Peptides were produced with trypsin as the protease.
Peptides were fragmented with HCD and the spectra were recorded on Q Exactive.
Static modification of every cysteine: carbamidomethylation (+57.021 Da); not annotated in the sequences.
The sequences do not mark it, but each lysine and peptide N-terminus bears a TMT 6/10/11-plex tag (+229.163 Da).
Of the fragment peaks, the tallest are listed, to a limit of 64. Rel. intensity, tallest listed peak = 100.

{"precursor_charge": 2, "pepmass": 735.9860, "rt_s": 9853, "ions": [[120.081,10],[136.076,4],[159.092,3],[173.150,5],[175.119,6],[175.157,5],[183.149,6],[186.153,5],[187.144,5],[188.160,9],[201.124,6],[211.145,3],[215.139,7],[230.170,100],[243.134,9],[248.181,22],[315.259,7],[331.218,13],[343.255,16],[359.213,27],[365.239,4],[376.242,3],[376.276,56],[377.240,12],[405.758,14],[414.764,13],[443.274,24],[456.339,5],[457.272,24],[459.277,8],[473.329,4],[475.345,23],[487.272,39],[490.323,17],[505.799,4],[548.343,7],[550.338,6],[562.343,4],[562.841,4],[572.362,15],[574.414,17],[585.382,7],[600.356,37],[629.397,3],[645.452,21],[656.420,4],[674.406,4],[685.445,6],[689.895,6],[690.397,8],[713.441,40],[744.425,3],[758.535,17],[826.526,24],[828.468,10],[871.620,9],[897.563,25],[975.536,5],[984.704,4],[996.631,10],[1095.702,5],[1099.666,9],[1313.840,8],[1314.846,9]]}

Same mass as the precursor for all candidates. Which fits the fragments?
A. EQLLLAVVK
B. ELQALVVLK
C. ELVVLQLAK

Choice A (EQLLLAVVK).

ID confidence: confident, 99%
What each peak is: y1 376.276, y2 475.345, y3 574.414, y4 645.452, y5 758.535, y6 871.620, y7 984.704, b1 359.213, b2 487.272, b3 600.356, b4 713.441, b5 826.526, b6 897.563, b7 996.631, b8 1095.702, a1 331.218, a2 459.277, a3 572.362, a4 685.445, intact tag 230.170